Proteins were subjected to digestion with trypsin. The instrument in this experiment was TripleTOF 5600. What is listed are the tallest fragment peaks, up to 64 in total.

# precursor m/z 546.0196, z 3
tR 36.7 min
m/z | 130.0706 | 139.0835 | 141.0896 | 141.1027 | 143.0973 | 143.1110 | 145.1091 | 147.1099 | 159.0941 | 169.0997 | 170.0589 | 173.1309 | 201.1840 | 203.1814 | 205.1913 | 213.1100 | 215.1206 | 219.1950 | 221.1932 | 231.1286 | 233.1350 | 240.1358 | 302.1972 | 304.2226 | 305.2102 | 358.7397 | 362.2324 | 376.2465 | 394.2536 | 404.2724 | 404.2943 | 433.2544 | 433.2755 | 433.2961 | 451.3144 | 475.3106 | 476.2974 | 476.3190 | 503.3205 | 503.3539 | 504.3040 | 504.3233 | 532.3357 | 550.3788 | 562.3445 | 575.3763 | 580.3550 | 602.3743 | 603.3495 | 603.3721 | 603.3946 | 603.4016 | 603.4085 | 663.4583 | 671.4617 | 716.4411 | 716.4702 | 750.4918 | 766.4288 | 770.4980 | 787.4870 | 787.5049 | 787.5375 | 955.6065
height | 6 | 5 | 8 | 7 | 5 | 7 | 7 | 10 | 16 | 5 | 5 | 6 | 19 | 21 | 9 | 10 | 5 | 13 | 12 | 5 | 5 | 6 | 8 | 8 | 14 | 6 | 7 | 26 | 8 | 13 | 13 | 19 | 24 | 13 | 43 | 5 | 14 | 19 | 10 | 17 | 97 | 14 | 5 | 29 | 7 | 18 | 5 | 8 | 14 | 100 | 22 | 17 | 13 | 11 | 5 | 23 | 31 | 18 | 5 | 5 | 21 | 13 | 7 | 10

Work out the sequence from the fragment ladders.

The precursor ion at m/z 546.0196 carries charge 3+, so its neutral mass is 1635.037 Da.

y ions, from the C-terminus, starting at water plus a proton (19.018):
y1 451.3144: +432.2966 = K(+304.21)
y2 550.3788: +99.0644 = V
y3 663.4583: +113.0795 = L/I
y4 750.4918: +87.0335 = S
Taking the last y ion from MH+ leaves 885.55 = an open gap

Reading from the N-terminal end, the b series starts at a proton (1.007):
b1 376.2465: +375.2392 = A with the terminal +304.21
b2 433.2755: +57.0290 = G
b3 504.3040: +71.0285 = A
b4 603.3721: +99.0681 = V
b5 716.4702: +113.0981 = L/I
b6 787.5049: +71.0347 = A

Given the precursor mass, the b ion at 787.5049 and the y ion at 750.4918 break bonds that are 99.05 apart: V

Matched to (+304.21)-AGAVIAVSLVK(+304.21), 1635.054 Da calc. These steps cannot tell L from I.

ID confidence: firm, 99%
Peak assignments: b4 at 603.3721; b3 at 504.3040; y1 at 451.3144; b5 at 716.4702; y2 at 550.3788; b1 at 376.2465; b2 at 433.2755; a3 at 476.3190; y4 at 750.4918; a4 at 575.3763; cleaved tag at 305.2102; b6 at 787.5049; y3 at 663.4583; b8-H2O at 955.6065